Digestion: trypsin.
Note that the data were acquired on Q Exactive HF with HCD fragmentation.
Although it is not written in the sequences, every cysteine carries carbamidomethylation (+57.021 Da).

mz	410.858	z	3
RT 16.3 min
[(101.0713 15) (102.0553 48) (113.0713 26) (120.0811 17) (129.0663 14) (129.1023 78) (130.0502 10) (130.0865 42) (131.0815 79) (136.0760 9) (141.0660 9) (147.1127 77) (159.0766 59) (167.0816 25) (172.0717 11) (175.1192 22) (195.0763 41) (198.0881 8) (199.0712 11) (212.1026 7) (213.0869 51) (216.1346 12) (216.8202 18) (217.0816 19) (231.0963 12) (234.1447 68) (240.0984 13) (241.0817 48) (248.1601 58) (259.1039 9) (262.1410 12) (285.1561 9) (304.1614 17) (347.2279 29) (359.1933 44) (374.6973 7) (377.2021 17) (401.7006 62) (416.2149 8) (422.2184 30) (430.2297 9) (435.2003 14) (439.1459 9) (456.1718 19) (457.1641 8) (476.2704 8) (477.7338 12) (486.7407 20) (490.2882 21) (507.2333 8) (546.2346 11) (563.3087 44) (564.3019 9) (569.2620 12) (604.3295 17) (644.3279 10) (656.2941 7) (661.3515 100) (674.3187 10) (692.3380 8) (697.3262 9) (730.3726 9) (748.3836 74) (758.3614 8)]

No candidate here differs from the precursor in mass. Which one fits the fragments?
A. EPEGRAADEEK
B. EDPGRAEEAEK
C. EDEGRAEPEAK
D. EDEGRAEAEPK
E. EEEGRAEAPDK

Which one? E, EEEGRAEAPDK.

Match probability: 99%
Annotation: a1 (102.0553); y1-H2O (129.1023); y1-NH3 (130.0865); y1 (147.1127); a2 (231.0963); b2-H2O (241.0817); y2 (262.1410); y3 (359.1933); y8²⁺ (422.2184); y4 (430.2297); y9-H2O²⁺ (477.7338); y9²⁺ (486.7407)